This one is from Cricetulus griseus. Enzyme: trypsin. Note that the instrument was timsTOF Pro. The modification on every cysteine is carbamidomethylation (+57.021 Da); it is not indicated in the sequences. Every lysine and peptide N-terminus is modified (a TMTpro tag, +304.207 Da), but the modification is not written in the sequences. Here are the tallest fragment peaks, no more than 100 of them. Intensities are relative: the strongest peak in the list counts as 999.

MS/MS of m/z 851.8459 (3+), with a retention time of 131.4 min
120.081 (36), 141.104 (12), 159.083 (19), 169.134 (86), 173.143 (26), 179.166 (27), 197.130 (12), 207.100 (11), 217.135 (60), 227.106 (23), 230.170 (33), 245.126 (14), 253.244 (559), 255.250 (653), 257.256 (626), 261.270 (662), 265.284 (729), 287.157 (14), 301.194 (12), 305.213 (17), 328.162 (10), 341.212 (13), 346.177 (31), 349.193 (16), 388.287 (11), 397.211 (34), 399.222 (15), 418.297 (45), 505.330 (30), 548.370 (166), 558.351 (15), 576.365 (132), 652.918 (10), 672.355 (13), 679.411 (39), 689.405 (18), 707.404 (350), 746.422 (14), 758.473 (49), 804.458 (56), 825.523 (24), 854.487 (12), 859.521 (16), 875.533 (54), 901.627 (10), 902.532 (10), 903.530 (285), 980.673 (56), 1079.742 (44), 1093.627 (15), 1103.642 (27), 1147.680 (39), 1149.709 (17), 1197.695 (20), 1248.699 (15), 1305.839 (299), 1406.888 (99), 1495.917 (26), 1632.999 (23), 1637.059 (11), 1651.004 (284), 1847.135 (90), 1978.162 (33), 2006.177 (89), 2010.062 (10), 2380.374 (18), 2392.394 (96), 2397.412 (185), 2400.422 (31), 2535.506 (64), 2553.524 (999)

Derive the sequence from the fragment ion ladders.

Precursor m/z 851.8459 at 3+ works out to 2552.516 Da neutral mass.

The y series goes from the C-terminus, and its starting value is water plus a proton (19.018):
y2 548.370: +529.352 = perhaps K(+304.21) + P (order unknown)
y3 980.673: +432.303 = K(+304.21)
y4 1079.742: +99.069 = V
y6 1305.839: +226.097 = perhaps E + P (order unknown)
y7 1406.888: +101.049 = T
y9 1651.004: +244.116 = perhaps F + P, or L/I + M (order unknown)
y11 1847.135: +196.131 = perhaps P + V (order unknown)
y12 1978.162: +131.027 = M
Whole peptide (MH+) minus the last y ion: 575.36 = an open gap

b series, N-terminal end first, starting from the mass of a proton (1.007):
b1 418.297: +417.290 = L/I with the terminal +304.21
b2 505.330: +87.033 = S
b3 576.365: +71.035 = A
b4 707.404: +131.039 = M
b5 804.458: +97.054 = P
b6 903.530: +99.072 = V
b(n) 1248.699: +345.169 = an open gap
b(n) 2006.177: +757.478 = an open gap
Step from the final b ion to the whole peptide (MH+ - H2O): 529.34 = perhaps K(+304.21) + P (order unknown)

What the steps support is LSAMPV[gap 244.116]T[gap 226.097]VK[gap 529.352]; they leave the rest open. Read L as L or I.

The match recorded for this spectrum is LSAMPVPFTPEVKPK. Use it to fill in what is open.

244.116: PF, 244.121 by calculation
226.097: PE, 226.095 by calculation
529.352: PK(tmtpro), 529.355 by calculation
The whole peptide comes to 2552.522 Da, against 2552.516 measured.

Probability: 99%
Matched peaks: imm. F (120.08) | tag ion (305.21) | int(PFT-H2O) (328.16) | int(PFT) (346.18) | b_1 (418.30) | b_2 (505.33) | y_2 (548.37) | b_3-H2O (558.35) | b_3 (576.37) | a_4 (679.41) | b_4-H2O (689.41) | b_4 (707.40) | int(PEVK) (758.47) | b_5 (804.46) | y_10^2 (875.53) | b_6 (903.53) | y_3 (980.67) | y_4 (1079.74) | b_9 (1248.70) | y_6 (1305.84) | y_7 (1406.89) | y_9-H2O (1633.00) | y_9 (1651.00) | y_11 (1847.14) | y_12 (1978.16) | b_13 (2006.18) | precursor (2553.52)